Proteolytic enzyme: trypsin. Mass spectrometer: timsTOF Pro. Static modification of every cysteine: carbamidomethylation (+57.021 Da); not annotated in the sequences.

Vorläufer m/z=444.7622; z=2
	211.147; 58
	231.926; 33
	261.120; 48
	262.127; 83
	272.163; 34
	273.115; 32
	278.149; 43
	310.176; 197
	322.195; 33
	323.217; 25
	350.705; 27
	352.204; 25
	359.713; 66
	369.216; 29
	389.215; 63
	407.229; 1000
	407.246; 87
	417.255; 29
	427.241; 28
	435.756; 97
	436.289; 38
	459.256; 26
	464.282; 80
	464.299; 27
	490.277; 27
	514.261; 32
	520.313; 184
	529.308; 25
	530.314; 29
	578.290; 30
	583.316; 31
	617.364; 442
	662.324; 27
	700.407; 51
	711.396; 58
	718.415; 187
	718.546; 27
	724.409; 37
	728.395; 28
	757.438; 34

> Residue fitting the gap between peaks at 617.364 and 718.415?
gap=101.051; residue=threonine (T); residue mass=101.048

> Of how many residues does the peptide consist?
Length: 8 residues.

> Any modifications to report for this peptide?
No modification to report.

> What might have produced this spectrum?
GLTPIPYK
Confidence in the match: 99%

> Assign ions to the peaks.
{"b3+": 272.163, "y2+": 310.176, "y6-H2O++": 350.705, "y6++": 359.713, "b4+": 369.216, "y3+": 407.229, "y7-H2O++": 407.246, "prec-H2O++": 435.756, "b5-H2O+": 464.282, "y4+": 520.313, "y5+": 617.364, "y6-H2O+": 700.407, "y6+": 718.415, "b7-H2O+": 724.409}